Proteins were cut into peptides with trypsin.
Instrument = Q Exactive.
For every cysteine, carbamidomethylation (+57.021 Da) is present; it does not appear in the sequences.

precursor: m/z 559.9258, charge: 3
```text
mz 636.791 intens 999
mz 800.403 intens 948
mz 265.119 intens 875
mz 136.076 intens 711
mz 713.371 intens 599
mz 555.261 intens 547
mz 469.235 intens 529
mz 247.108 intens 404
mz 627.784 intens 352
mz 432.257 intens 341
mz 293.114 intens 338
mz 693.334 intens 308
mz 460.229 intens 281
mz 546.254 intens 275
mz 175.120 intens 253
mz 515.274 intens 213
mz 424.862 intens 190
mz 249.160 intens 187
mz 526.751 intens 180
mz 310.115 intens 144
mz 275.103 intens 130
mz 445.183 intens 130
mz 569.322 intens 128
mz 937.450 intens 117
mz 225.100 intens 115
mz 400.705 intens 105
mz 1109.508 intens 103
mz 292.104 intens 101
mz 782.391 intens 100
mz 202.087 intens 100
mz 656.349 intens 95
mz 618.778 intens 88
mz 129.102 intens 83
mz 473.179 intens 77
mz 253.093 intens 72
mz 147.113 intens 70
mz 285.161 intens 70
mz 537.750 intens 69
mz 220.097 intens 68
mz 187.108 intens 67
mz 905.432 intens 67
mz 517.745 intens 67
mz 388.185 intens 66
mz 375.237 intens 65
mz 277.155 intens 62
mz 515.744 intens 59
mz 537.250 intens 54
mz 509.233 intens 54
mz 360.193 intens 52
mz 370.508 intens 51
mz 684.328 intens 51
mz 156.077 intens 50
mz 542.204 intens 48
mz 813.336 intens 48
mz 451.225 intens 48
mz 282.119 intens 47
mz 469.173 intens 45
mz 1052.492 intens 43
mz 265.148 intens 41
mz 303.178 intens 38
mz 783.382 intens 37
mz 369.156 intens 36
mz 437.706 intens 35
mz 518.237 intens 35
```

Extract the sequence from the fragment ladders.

The precursor, m/z 559.9258 with charge state 3+, has neutral mass 1676.756 Da.

y series from the C-terminal end, starting value H2O + H+ (19.018):
y1 175.120: +156.102 = R
y3 375.237: +200.117 = perhaps L/I + S, or T + V (order unknown)
y4 432.257: +57.020 = G
y5 569.322: +137.065 = H
y6 656.349: +87.027 = S
y7 713.371: +57.022 = G
y8 800.403: +87.032 = S
y9 937.450: +137.047 = H
y10 1052.492: +115.042 = D
y11 1109.508: +57.016 = G
Delta mass, final y ion to intact peptide (MH+): 568.25 = a gap, not read here

So far the sequence reads <568.25>GDHSGSHG<200.117>R, with masses in place of the unread parts.

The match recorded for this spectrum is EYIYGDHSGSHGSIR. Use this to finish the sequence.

The gap of 568.25 is EYIY, calculated 568.253.
The gap of 200.117 is SI, calculated 200.116.
Its calculated mass is 1676.754 Da, and the precursor gives 1676.756.

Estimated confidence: high
Interpreted peaks: {"immonium Y": 136.08, "y1": 175.12, "HS internal": 225.10, "YI-CO internal": 249.16, "DH internal": 253.09, "a2": 265.12, "b2-H2O": 275.10, "YI internal": 277.16, "HSG internal": 282.12, "y5(2+)": 285.16, "b2": 293.11, "GDH internal": 310.12, "HSGS internal": 369.16, "y3": 375.24, "b3-H2O": 388.19, "y8(2+)": 400.71, "y12(3+)": 424.86, "y4": 432.26, "y9-H2O(2+)": 460.23, "y9(2+)": 469.24, "YGDH internal": 473.18, "y10-H2O(2+)": 517.75, "y10-NH3(2+)": 518.24, "y10(2+)": 526.75, "y11-H2O(2+)": 546.25, "y11(2+)": 555.26, "y5": 569.32, "y12-H2O(2+)": 627.78, "y12(2+)": 636.79, "y6": 656.35, "y13-H2O(2+)": 684.33, "y13(2+)": 693.33, "y7": 713.37, "y8-H2O": 782.39, "y8-NH3": 783.38, "y8": 800.40, "y9": 937.45, "y10": 1052.49, "y11": 1109.51}